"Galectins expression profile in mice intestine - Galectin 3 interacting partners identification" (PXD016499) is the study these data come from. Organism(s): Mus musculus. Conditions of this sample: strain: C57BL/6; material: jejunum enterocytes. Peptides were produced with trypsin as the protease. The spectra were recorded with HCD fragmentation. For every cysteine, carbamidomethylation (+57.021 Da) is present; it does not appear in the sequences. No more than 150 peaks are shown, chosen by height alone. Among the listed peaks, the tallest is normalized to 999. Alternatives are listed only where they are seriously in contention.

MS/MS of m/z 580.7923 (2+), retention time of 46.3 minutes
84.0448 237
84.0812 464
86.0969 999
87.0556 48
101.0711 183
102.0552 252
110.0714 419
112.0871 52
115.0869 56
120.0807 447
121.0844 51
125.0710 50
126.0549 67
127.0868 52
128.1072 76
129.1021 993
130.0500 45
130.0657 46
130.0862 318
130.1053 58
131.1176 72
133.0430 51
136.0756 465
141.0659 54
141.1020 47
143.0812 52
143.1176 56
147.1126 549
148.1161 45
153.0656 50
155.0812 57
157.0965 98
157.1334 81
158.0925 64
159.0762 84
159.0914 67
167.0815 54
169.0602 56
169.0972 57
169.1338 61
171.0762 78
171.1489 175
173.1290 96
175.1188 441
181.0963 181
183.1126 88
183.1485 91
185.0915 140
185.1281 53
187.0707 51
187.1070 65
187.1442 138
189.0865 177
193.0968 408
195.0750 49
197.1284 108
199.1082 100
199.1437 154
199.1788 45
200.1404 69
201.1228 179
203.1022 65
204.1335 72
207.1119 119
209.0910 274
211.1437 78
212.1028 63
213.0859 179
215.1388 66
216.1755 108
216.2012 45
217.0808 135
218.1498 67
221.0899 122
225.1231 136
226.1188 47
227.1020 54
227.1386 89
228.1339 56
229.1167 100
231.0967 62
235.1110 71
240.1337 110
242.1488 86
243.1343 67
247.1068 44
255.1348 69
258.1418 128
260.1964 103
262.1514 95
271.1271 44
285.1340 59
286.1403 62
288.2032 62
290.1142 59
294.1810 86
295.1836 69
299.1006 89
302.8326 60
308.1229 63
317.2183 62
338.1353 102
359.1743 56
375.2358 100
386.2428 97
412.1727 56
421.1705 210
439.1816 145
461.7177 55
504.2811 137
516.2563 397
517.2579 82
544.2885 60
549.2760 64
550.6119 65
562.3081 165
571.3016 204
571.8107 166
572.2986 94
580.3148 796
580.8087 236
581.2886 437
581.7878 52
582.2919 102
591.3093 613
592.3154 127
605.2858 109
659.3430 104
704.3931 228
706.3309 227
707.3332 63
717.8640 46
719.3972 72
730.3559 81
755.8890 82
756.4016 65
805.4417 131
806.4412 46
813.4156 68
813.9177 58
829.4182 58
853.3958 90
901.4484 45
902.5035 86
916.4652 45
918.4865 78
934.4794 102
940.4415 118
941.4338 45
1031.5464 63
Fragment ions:
mz,ion
84.04,E-H2O immonium
86.10,L/I immonium
102.06,a1
112.09,R-NH3 immonium
158.09,y1-NH3
175.12,y1
199.11,a2
209.09,b2-H2O
227.10,b2
262.15,y2
338.14,b3-H2O
375.24,y3
439.18,b4-H2O
504.28,y4
591.31,y5
592.32,y5 13C
704.39,y6
805.44,y7
806.44,y7 13C
916.47,y8-H2O
934.48,y8
1031.55,y9
Hits:
  EPETLSEISR [99%]
Modified residues: none
Molecular formula: C48H81N13O20
Cleavages seen: 9 of 9
Residues whose order the peaks leave open: none